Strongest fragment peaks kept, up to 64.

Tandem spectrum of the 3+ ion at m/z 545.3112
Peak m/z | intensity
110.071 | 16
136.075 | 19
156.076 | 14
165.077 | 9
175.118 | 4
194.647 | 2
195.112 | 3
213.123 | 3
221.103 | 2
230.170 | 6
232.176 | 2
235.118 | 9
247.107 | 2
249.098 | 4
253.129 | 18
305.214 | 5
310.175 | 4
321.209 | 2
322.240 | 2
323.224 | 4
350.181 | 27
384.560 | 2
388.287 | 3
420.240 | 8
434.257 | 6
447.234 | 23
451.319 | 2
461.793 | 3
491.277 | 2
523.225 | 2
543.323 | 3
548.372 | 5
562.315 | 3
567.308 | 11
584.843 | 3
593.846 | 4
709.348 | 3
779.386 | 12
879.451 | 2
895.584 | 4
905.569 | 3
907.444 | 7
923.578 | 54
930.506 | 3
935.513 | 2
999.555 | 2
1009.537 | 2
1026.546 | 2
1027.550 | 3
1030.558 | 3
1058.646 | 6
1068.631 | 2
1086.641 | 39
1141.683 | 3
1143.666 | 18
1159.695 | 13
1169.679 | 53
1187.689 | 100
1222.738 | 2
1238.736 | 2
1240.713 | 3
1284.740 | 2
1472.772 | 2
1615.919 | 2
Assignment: [TMTpro]-EGK[TMTpro]YTPPPH
Assignment confidence: near certain, 99%
PTMs: a TMTpro tag on the N-terminus and a TMTpro tag on K3
Precursor error: -0.2 ppm
Matched intensity: 72%
Bond coverage: 8 of 8
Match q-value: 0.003
From protein: NADH dehydrogenase [ubiquinone] iron-sulfur protein 5 (Ndufs5, Q99LY9)
Protein positions: 89-97
Species: Mus musculus
Observed mass: 1632.912 Da
Peptide ends: one end was not made by the enzyme
Order not shown by the fragments: none
Ion assignments: y1 156.076, y2 253.129, y3 350.181, y4 447.234, b1 434.257, b2 491.277, b3 923.578, b4 1086.641, b5 1187.689, b6 1284.740, y2-H2O 235.118, b3-H2O 905.569, b4-H2O 1068.631, b5-H2O 1169.679, a3 895.584, a4 1058.646, a5 1159.695, int. PP 195.112, H immonium 110.071, Y immonium 136.075, tag ion 305.214

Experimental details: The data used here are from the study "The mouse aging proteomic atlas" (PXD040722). Sampled organism(s): Mus musculus. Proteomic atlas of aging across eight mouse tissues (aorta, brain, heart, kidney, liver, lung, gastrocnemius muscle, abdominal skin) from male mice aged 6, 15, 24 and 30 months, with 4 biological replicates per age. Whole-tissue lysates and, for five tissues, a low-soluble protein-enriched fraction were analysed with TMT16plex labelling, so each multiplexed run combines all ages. Proteins were subjected to digestion with trypsin. Source instrument: Orbitrap Fusion Lumos.